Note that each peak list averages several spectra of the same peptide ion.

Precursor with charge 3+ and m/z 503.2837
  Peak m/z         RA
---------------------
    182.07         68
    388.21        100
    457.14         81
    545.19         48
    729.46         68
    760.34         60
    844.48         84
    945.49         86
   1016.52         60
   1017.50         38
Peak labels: 388.21 = y3; 729.46 = y6; 844.48 = y7; 945.49 = y8; 1016.52 = y9; 545.19 = b5-H2O; 1017.50 = y9 13C
Proposed peptide: QVYTATDDLLLKK (confidence 0.90)
Formula: C68H114N16O22 | Monoisotopic mass: 1506.8294 Da | Order not fixed by the main ion series: Q1-T4, D8-L10, L11-K13

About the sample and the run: Sample from Zea mays. Precursors were fragmented using HCD. Fragments were measured at unit resolution, so match them within 0.5 m/z.